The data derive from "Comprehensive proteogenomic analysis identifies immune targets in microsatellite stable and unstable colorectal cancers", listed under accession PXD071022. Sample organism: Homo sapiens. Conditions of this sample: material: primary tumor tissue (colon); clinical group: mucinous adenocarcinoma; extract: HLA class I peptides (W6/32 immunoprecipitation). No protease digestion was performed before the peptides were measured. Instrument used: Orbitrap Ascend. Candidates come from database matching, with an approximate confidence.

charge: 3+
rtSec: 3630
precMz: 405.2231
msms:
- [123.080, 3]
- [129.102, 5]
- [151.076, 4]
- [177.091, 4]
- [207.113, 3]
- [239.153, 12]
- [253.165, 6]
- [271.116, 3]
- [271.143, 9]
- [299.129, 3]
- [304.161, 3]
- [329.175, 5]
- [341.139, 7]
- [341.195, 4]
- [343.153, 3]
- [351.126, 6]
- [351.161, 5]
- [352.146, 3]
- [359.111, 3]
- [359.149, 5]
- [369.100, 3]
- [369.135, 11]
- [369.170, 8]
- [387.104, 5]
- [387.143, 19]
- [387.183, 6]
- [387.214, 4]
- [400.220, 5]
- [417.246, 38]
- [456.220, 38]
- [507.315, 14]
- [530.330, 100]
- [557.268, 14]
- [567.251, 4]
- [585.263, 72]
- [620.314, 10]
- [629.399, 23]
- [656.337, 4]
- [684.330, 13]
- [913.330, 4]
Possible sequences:
  RPSDEVIREL	99%
PTMs: none | Elemental formula: C51H88N16O18 | Calculated mass: 1212.6463 Da | Precursor error: +1.0 ppm | Share of listed intensity explained: 64% | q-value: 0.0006 | Taxon: Homo sapiens
Labelled peaks: {"417.246": "y3+", "530.330": "y4+", "629.399": "y5+", "341.195": "b3+", "456.220": "b4+", "585.263": "b5+", "684.330": "b6+", "400.220": "y3-NH3+", "567.251": "b5-H2O+", "557.268": "a5+", "656.337": "a6+"}